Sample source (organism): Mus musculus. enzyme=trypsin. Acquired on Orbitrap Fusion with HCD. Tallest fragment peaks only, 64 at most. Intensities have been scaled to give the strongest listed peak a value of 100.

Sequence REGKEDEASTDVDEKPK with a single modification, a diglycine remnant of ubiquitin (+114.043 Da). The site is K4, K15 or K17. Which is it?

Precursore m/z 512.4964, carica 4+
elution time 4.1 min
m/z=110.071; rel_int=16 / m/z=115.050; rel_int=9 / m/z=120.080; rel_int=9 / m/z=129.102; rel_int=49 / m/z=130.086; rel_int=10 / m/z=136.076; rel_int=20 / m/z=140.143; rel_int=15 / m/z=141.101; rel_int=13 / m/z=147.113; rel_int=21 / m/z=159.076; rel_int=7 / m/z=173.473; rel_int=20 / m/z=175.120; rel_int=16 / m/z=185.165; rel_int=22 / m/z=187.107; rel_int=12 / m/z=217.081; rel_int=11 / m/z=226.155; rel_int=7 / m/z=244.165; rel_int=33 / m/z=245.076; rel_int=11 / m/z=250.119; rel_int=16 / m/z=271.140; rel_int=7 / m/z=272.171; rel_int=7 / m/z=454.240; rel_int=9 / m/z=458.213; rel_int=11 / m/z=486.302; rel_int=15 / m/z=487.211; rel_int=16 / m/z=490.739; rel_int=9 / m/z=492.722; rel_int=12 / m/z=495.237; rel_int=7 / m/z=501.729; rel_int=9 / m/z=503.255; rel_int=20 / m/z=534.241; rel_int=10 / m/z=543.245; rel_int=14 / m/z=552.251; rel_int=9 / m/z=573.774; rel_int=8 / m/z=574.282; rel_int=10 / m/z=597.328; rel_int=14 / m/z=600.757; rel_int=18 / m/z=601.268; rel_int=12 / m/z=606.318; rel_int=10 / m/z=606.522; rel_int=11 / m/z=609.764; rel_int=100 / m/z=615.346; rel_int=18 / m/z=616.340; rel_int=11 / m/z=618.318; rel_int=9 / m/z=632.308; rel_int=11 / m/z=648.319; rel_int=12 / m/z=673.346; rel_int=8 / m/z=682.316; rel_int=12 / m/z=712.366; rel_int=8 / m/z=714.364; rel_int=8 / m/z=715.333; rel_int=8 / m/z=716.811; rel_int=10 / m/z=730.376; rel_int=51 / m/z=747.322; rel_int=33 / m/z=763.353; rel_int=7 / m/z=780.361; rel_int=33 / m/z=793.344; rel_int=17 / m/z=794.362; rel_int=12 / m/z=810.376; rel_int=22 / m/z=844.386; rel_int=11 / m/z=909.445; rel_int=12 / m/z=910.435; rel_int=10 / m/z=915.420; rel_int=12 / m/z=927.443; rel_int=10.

Answer: K15 (REGKEDEASTDVDEK(+114.04)PK). Modification at K15 explains y1 at 147.113 and y2 at 244.165; modification at K17 does not. The fragment evidence, b11²⁺ at 609.764, y4 at 615.346 and y5 at 730.376, agrees with K15 but not with K4.

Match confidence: very high
Ion assignments: 147.113 = y1; 244.165 = y2; 486.302 = y3; 615.346 = y4; 730.376 = y5; 715.333 = b6; 844.386 = b7; 915.420 = b8; 458.213 = b8²⁺; 501.729 = b9²⁺; 552.251 = b10²⁺; 609.764 = b11²⁺; 716.811 = b13²⁺; 129.102 = y1-H2O; 130.086 = y1-NH3; 226.155 = y2-H2O; 597.328 = y4-H2O; 712.366 = y5-H2O; 927.443 = y7-NH3; 454.240 = b4-NH3; 492.722 = b9-H2O²⁺; 543.245 = b10-H2O²⁺; 600.757 = b11-H2O²⁺; 159.076 = int AS; 217.081 = int TD; 245.076 = int ED; 487.211 = int DEK(+114.04)